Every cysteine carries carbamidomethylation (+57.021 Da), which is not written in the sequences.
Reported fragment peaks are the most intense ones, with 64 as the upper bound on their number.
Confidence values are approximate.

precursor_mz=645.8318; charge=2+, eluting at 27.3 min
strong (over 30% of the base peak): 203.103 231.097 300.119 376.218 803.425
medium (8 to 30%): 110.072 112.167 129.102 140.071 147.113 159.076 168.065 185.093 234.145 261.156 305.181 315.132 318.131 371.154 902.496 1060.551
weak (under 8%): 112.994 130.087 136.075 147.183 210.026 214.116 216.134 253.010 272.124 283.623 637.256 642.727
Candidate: TESAVNAEIAASK [99%]
Elemental formula: C53H91N15O22
Theoretical neutral mass: 1289.6463 Da
Precursor mass error: +2.1 ppm
Protein: Chemotaxis protein CheA (cheA, S5ZLZ8)
What each peak is: 129.102 = y1-H2O+, 130.087 = y1-NH3+, 147.113 = y1+, 159.076 = SA internal, 203.103 = a2+, 216.134 = y2-H2O+, 231.097 = b2+, 234.145 = y2+, 300.119 = b3-H2O+, 305.181 = y3+, 315.132 = NAE internal, 318.131 = b3+, 371.154 = b4-H2O+, 376.218 = y4+, 803.425 = y8+, 902.496 = y9+, 1060.551 = y11+

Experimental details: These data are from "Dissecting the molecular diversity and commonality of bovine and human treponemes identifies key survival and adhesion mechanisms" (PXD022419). Sample conditions: organism: Treponema pedis; material: cell pellet. Cleaved with trypsin. These spectra were measured on Q Exactive.